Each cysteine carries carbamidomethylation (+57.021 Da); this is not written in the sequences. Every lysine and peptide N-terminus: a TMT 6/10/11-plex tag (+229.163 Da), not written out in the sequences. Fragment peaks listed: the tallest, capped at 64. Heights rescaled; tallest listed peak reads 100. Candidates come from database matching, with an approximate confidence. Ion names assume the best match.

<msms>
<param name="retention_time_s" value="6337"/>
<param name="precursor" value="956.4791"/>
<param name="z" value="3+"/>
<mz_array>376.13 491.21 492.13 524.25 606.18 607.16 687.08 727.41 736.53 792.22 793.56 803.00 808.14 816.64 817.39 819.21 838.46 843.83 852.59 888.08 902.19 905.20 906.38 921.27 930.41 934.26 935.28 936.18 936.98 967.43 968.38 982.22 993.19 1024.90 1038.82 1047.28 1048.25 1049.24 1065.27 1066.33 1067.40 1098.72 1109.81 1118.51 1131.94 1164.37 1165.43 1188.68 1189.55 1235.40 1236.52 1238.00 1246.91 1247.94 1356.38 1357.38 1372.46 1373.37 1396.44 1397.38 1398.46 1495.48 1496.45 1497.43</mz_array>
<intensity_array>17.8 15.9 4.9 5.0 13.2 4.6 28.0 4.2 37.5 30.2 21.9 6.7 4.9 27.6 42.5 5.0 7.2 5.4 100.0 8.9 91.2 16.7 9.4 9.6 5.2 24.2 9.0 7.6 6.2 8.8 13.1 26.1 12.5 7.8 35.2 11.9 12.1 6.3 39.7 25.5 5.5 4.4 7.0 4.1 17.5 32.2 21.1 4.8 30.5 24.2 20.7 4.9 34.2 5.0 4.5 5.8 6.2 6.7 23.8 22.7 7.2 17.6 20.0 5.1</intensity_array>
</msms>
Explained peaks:
376.13 → y1 +K
606.18 → y3 +DD
792.22 → y4 +W
905.20 → y5 +L
1065.27 → y6 +C
1164.37 → y7 +V
1235.40 → y8 +A
1372.46 → y9 +H
687.08 → y9(2+)
736.53 → y10(2+) +V
793.56 → y11(2+) +D
967.43 → y14(2+) +LFS
1024.90 → y15(2+) +D
819.21 → b4
934.26 → b5 +D
1396.44 → b9
1495.48 → b10 +V
817.39 → b11(2+) +H
852.59 → b12(2+) +A
982.22 → b14(2+) +VC
1038.82 → b15(2+) +L
1131.94 → b16(2+) +W
1189.55 → b17(2+) +D
1246.91 → b18(2+) +D
1048.25 → y6-NH3
491.21 → y2 or y10(3+)
1047.28 → b6 or y6-H2O
607.16 → y3 M+1
906.38 → y5 M+1
935.28 → b5 M+1
1049.24 → y6-NH3 M+1
1066.33 → y6 M+1
1165.43 → y7 M+1
1236.52 → y8 M+1
1373.37 → y9 M+1
1397.38 → b9 M+1
1496.45 → b10 M+1
Candidate: QQWFDLFSDVHAVCLWDDK, very strong, 99%
Monoisotopic mass: 2866.4154 Da
Mass error: +0.0 ppm
Matched intensity: 75%
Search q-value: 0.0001

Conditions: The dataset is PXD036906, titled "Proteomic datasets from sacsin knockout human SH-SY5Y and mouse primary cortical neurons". The sample was obtained from Mus musculus. Digestion enzyme: trypsin. Method used for fragmentation: CID. Low-resolution MS/MS; allow 0.5 m/z on fragment masses.